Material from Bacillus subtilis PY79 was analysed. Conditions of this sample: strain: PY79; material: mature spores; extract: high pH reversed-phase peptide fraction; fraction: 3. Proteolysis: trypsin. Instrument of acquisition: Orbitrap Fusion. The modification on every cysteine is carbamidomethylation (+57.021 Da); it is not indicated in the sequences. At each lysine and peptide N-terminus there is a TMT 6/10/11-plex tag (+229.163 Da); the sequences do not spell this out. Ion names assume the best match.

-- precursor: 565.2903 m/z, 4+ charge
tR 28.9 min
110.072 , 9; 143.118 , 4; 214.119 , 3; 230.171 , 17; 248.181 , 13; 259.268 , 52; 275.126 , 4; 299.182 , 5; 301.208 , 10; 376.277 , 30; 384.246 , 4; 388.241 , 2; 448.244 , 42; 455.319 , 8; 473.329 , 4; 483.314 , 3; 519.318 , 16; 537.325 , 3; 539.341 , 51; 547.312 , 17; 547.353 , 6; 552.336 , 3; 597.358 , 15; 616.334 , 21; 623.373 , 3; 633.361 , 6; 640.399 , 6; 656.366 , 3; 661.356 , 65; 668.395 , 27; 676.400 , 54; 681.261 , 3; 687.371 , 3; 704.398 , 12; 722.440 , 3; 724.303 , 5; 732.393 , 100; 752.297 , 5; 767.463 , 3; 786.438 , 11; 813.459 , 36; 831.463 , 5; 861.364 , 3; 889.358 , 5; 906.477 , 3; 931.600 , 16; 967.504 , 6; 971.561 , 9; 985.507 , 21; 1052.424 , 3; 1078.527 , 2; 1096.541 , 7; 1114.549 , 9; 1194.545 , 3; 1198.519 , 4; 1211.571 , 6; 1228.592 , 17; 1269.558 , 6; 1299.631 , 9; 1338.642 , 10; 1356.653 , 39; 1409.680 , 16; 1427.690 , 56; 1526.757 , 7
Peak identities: 376.277 -> y1; 539.341 -> y2; 676.400 -> y3; 813.459 -> y4; 985.507 -> y6; 1114.549 -> y7; 1228.592 -> y8; 1299.631 -> y9; 1356.653 -> y10; 1427.690 -> y11; 1526.757 -> y12; 301.208 -> b1; 448.244 -> b2; 547.312 -> b3; 661.356 -> b4; 732.393 -> b5; 831.463 -> b6; 967.504 -> y6-H2O; 1096.541 -> y7-H2O; 1211.571 -> y8-NH3; 1338.642 -> y10-H2O; 1409.680 -> y11-H2O; 384.246 -> b2-CH4SO; 483.314 -> b3-CH4SO; 597.358 -> b4-CH4SO; 668.395 -> b5-CH4SO; 767.463 -> b6-CH4SO; 519.318 -> a3; 633.361 -> a4; 704.398 -> a5; 214.119 -> int. VN; 275.126 -> int. HH; 110.072 -> imm. H; 230.171 -> intact tag
Top hit: AM(ox)VNAVAGANEGDHHYK (0.99)
Mods: oxidation on M2; Monoisotopic mass: 2257.1315 Da; From protein: Proline--tRNA ligase (proS, O31755); Location: 352-368; Species: Bacillus subtilis; Measured neutral mass: 2257.132 Da